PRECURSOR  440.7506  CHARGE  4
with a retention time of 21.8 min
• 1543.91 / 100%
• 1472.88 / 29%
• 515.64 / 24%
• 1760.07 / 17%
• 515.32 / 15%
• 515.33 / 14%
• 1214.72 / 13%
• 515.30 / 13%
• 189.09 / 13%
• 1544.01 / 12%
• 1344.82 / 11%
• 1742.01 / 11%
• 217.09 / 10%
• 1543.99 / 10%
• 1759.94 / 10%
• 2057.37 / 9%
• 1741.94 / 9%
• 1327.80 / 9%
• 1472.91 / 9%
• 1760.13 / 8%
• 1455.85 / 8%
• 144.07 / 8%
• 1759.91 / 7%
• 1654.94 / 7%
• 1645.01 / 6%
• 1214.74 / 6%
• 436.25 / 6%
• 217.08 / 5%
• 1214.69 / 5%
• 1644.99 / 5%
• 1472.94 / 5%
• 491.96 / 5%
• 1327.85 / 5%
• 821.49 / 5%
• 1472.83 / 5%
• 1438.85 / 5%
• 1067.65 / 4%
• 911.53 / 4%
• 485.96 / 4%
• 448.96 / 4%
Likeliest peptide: DTAQIFRVNLRTLRG 90%
Modified residues: none; Molecular formula: C76H130N26O22; Monoisotopic mass: 1758.9853 Da; Matched intensity: 51%; Backbone bonds with an ion: 4 of 14; Source protein: HLA class I histocompatibility antigen, alpha chain E (HLA-E, P13747); Measured neutral mass: 1758.973 Da; Residues the ladder does not order: I5-G15
Labelled peaks: {"y11+": 1344.82, "y11+++": 448.96, "y12+": 1472.88, "y13+": 1543.91, "y13+++": 515.32, "y14+": 1644.99, "b2+": 217.09, "y8-NH3+": 911.53, "y9-NH3+": 1067.65, "y10-NH3+": 1214.72, "y11-NH3+": 1327.80, "y12-NH3+": 1455.85, "a2+": 189.09, "precursor-H2O++++": 436.25}

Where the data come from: Derived from Homo sapiens. Recorded for this sample: run type: fraction series; strain: IHW09072; material: HLA-homozygous B lymphoblastoid cells; medium: RPMI with 15% fetal bovine serum and sodium pyruvate; extract: HLA-DQ-bound peptides (SPVL3 antibody affinity eluate); fraction: RP-HPLC fraction 22. Sample preparation did not include digestion with a protease. Data were collected on TripleTOF 5600.